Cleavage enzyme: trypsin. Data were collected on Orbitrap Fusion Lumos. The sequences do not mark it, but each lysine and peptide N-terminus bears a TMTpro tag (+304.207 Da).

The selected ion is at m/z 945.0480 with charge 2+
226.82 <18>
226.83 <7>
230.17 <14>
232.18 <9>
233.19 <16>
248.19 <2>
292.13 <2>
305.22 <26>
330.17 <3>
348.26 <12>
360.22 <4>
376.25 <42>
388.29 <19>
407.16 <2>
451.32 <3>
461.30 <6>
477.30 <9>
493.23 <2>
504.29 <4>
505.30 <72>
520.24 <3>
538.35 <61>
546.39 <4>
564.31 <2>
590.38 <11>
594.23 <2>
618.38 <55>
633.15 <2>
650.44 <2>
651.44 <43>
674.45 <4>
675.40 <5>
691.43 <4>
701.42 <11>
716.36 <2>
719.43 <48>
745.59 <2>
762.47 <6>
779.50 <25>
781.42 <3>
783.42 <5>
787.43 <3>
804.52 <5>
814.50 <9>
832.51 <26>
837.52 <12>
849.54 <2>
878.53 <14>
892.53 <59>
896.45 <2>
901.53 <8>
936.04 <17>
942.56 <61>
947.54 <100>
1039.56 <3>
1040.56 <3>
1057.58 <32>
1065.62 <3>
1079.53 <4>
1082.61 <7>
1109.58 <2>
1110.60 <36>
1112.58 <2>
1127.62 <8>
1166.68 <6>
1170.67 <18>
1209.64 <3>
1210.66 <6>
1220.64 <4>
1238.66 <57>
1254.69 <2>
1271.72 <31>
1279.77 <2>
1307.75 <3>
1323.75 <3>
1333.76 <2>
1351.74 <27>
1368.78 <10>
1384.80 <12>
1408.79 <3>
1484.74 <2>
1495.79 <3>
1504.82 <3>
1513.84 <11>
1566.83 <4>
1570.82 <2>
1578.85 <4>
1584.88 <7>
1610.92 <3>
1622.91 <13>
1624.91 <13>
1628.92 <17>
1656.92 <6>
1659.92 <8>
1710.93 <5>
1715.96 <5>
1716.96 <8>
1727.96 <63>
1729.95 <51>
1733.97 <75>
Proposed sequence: AEITLDYQLKS
Probability: 0.99
Alternatives: none in contention
Formula: C73[13C]14H143N15[15N]4O26
Theoretical neutral mass: 1888.0803 Da
Explained intensity: 66%
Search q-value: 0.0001
Explained peaks: y2 at 538.35, y3 at 651.44, y4 at 779.50, y5 at 942.56, y6 at 1057.58, y7 at 1170.67, y8 at 1271.72, y9 at 1384.80, y10 at 1513.84, b1 at 376.25, b2 at 505.30, b3 at 618.38, b4 at 719.43, b5 at 832.51, b6 at 947.54, b7 at 1110.60, b8 at 1238.66, b9 at 1351.74, b10^2 at 892.53, y4-NH3 at 762.47, y6-NH3 at 1040.56, y8-NH3 at 1254.69, b4-H2O at 701.42, b5-H2O at 814.50, b8-H2O at 1220.64, a1 at 348.26, a2 at 477.30, a3 at 590.38, a4 at 691.43, a5 at 804.52, a7 at 1082.61, a8 at 1210.66, a9 at 1323.75, p-H2O^2 at 936.04, YQ internal at 292.13, TLD internal at 330.17, DYQ internal at 407.16, LDYQ internal at 520.24, LK internal at 546.39, QLK internal at 674.45, YQLK internal at 837.52, tag ion at 305.22